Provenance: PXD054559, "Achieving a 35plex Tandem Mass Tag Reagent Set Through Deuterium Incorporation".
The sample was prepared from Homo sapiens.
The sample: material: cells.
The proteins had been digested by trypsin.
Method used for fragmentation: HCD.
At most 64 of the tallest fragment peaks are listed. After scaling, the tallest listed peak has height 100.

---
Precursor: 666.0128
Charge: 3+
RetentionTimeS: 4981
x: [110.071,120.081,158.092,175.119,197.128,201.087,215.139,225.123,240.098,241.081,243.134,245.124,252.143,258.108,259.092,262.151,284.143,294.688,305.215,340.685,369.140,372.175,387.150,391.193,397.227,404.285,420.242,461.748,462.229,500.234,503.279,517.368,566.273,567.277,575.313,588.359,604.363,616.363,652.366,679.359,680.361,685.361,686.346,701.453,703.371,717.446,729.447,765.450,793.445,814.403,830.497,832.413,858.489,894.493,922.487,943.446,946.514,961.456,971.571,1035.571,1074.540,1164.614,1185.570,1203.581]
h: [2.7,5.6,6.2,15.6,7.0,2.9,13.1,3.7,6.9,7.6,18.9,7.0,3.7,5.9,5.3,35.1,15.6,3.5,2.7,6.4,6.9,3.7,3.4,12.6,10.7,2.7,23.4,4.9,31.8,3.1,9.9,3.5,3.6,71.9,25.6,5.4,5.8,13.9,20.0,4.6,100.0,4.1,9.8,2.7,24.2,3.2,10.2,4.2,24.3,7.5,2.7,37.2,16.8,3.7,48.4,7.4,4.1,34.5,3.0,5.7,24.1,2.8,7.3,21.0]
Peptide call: [TMTpro]-DM[Oxidation]LLELEEQLAESR
Match probability: 99%
Not ruled out: nothing close
Calculated monoisotopic mass: 1995.0155 Da; Precursor error: +0.5 ppm; Bonds covered: 13 of 13; From protein: Leucine-rich repeat flightless-interacting protein 1 (LRRFIP1, Q32MZ4); Taxon: Homo sapiens; Precursor neutral mass: 1995.017 Da
Fragment annotation:
680.361	b3
567.277	b2
922.487	b5
832.413	y7
262.151	y2
961.456	y8
462.229	y4
575.313	y5
793.445	b4
703.371	y6
1074.540	y9
420.242	b1
1203.581	y10
652.366	a3
243.134	int(LE)
858.489	b5-CH4SO
175.119	y1
616.363	b3-CH4SO
215.139	int(LE-CO)
391.193	y3
729.447	b4-CH4SO
503.279	b2-CH4SO
686.346	y6-NH3
241.081	int(EE-H2O)
814.403	y7-H2O
943.446	y8-H2O
1185.570	y10-H2O
245.124	y2-NH3
369.140	int(EEQ-H2O)
240.098	int(EQ-H2O)
158.092	y1-NH3
258.108	int(EQ)
1035.571	b6
259.092	int(EE)
765.450	a4
685.361	y6-H2O
225.123	int(LE-H2O)
372.175	int(ELE)
894.493	a5
387.150	int(EEQ)
500.234	int(LEEQ)
971.571	b6-CH4SO
201.087	int(AE)
1164.614	b7
305.215	intact tag